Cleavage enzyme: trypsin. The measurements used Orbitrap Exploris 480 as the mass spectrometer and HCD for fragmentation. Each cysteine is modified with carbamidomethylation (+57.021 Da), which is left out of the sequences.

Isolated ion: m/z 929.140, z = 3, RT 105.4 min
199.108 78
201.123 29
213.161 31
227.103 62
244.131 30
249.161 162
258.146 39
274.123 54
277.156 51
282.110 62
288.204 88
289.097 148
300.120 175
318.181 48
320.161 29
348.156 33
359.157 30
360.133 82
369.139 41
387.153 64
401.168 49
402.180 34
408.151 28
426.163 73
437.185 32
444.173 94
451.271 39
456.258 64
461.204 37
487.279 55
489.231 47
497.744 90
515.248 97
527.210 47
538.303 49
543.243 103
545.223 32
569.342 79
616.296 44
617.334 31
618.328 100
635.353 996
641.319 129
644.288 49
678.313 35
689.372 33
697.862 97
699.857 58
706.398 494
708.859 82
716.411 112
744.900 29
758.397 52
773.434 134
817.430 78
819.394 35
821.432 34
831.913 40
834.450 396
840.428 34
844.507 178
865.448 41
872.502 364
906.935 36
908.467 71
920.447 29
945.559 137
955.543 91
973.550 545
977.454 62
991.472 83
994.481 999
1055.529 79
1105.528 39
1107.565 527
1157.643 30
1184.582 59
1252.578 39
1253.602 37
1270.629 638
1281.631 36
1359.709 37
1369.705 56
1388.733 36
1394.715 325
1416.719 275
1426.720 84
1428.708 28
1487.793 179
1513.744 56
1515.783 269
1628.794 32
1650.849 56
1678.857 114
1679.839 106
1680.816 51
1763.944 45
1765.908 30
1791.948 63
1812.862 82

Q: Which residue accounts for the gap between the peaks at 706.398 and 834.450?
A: The difference is 128.052, which corresponds to glutamine (Q), residue mass 128.059.

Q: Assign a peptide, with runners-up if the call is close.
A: GRLELFGVTPSDSGVYICQAPSYLR
Assignment confidence: almost certain, 99%

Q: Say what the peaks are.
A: int. TP = 199.11 | int. VT = 201.12 | int. SGV = 244.13 | int. YI-CO = 249.16 | int. GVT = 258.15 | int. IC = 274.12 | int. YI = 277.16 | int. PSD-H2O = 282.11 | y2 = 288.20 | int. CQ = 289.10 | int. PSD = 300.12 | y5^2+ = 318.18 | int. GVY = 320.16 | int. PSY = 348.16 | int. DSGV = 359.16 | int. CQA = 360.13 | int. PSDS = 387.15 | int. TPSD = 401.17 | int. ICQ = 402.18 | int. YIC = 437.19 | int. PSDSG = 444.17 | y3 = 451.27 | b4 = 456.26 | b9^2+ = 487.28 | y8-NH3^2+ = 489.23 | y8^2+ = 497.74 | y4 = 538.30 | int. PSDSGV = 543.24 | b5 = 569.34 | y5-NH3 = 618.33 | y5 = 635.35 | b14-H2O^2+ = 699.86 | y6 = 706.40 | b14^2+ = 708.86 | b6 = 716.41 | b15^2+ = 758.40 | b7 = 773.43 | y7-NH3 = 817.43 | y7 = 834.45 | a8 = 844.51 | b8 = 872.50 | y16^2+ = 906.94 | a9 = 945.56 | b9-H2O = 955.54 | b9 = 973.55 | y8-NH3 = 977.45 | y8 = 994.48 | y9 = 1107.57 | b11 = 1157.64 | y10-NH3 = 1253.60 | y10 = 1270.63 | y11 = 1369.71 | b14 = 1416.72 | y12 = 1426.72 | a15 = 1487.79 | y13 = 1513.74 | b15 = 1515.78 | y14 = 1628.79 | a16 = 1650.85 | b16 = 1678.86 | a17 = 1763.94 | b17 = 1791.95 | y16 = 1812.86

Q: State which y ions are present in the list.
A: y2, y3, y4, y5, y6, y7, y8, y9, y10, y11, y12, y13, y14 and y16.

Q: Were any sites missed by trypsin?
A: Missed cleavage count: 1; located after R2.

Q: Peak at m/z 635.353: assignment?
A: Ion y5 is the peak at m/z 635.353: the last 5 residues (PSYLR), charge 1+.